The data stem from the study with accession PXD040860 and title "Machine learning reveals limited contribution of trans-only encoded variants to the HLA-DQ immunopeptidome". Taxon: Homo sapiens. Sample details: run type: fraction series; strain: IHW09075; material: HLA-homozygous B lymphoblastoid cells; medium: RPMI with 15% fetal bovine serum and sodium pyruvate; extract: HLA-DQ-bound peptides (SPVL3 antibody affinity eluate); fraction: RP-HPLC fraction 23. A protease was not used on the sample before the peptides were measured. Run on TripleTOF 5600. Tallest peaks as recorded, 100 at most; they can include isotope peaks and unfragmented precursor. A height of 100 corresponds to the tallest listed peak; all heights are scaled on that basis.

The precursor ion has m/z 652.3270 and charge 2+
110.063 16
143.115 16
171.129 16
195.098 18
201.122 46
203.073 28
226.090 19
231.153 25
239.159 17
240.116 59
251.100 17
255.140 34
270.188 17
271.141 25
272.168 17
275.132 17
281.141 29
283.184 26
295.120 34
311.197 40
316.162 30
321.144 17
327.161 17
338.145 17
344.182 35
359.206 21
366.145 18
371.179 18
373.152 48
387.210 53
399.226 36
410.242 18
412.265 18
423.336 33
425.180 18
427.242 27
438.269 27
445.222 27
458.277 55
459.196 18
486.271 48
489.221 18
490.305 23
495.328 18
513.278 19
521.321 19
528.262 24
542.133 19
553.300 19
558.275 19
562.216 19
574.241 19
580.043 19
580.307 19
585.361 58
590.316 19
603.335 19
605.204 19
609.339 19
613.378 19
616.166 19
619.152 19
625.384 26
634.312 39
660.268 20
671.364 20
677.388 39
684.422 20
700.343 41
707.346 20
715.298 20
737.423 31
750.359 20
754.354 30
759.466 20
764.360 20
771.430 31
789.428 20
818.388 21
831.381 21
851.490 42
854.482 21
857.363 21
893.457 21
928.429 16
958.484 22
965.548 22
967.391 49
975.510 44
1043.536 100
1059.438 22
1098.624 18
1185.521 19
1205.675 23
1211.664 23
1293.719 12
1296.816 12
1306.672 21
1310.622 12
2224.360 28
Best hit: FPAAVVVEDDLE
Confidence: fairly confident
Next best: n/a
Modified residues: none
Formula: C59H90N12O21
Mass error: +3.9 ppm
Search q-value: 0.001
Protein: Alpha-1,3-mannosyl-glycoprotein 2-beta-N-acetylglucosaminyltransferase (MGAT1, P26572)
Residues: 202-213
Observed mass: 1302.639 Da
Peak annotations: b3 (316.162), b4 (387.210), b5 (486.271), b6 (585.361), b7 (684.422), y7 (818.388), b10 (1043.536)